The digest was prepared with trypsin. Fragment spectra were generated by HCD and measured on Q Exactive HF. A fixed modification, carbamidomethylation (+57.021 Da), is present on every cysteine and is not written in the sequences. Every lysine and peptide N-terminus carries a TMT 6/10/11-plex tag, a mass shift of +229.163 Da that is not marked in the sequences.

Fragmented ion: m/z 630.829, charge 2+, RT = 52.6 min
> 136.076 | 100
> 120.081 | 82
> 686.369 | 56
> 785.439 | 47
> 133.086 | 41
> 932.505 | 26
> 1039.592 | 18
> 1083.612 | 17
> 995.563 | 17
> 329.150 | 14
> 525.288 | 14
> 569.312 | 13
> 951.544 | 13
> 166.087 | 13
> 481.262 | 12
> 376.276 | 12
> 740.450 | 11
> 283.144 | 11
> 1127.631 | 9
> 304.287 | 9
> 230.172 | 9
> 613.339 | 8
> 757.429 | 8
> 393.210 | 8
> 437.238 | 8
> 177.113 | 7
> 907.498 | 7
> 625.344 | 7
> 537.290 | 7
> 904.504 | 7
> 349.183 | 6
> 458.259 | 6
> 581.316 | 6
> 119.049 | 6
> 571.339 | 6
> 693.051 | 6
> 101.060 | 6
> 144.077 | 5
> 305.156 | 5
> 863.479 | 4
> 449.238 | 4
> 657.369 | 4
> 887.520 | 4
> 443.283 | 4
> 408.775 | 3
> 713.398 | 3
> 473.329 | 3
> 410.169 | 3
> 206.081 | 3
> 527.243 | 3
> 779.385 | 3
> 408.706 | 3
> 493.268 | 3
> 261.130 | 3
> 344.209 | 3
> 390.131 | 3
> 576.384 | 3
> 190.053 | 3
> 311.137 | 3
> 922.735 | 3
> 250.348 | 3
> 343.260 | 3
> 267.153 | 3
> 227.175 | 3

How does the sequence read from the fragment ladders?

Precursor: m/z 630.829; charge: 2+; neutral mass: 1259.643 Da.

With a proton (1.007) as the starting point, the b ladder from the N-terminus reads:
b1 344.209: +343.202 = N with the terminal +229.16
b2 458.259: +114.050 = N
b3 571.339: +113.080 = L/I
b4 686.369: +115.030 = D
b5 785.439: +99.070 = V
b6 932.505: +147.066 = F
Beyond the last b ion, up to the whole peptide (MH+, less water): 310.14 = a gap that fits F + Y (order open)

Partial sequence: NNLDVF(310.14 Da). Leu and Ile weigh the same, so both are written L.

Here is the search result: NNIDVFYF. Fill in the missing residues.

Gap 310.14 -> YF (310.132)
Its calculated mass is 1259.639 Da, and the precursor gives 1259.643.

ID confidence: almost certain, 99%
Peak labels: 166.087 y1; 329.150 y2; 344.209 b1; 458.259 b2; 571.339 b3; 686.369 b4; 785.439 b5; 932.505 b6; 311.137 y2-H2O; 120.081 Imm-F; 136.076 Imm-Y; 230.172 intact tag